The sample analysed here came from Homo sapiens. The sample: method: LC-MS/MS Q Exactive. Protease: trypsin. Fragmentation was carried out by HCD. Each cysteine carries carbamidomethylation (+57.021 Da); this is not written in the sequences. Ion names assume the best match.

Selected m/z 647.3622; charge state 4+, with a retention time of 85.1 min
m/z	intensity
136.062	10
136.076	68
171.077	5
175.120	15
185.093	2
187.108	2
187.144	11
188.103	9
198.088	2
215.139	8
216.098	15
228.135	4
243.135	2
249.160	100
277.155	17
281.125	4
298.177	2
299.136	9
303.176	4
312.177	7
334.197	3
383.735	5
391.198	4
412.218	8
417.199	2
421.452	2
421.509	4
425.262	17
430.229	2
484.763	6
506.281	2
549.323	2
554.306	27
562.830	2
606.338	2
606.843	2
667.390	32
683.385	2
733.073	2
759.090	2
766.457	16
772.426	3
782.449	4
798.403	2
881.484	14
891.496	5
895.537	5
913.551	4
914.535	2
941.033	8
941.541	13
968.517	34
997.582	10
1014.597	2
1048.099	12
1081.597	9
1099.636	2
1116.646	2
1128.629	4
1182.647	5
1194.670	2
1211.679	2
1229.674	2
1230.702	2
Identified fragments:
136.08  immonium Y
175.12  y1
187.11  internal VS
187.14  internal TL-CO
188.10  internal NT-CO
198.09  internal NT-H2O
215.14  internal TL
216.10  internal NT
228.14  internal IN
243.14  internal LE
249.16  a2
277.16  b2
312.18  y2
334.20  y5 2+
383.74  y6 2+
391.20  b3
417.20  internal TISD
425.26  y3
430.23  internal INTT
484.76  y8 2+
554.31  y4
667.39  y5
766.46  y6
881.48  y7
891.50  y16 2+
941.03  y17 2+
941.54  y17 2+ iso1
968.52  y8
997.58  y18 2+
1048.10  y19 2+
1081.60  y9
1182.65  y10
Match: YINTTLVSRIGSVTISDVLEIHR
Certainty: 99%
Calculated monoisotopic mass: 2585.4177 Da | Stretches of unproven order: Y1-I2, S8-V13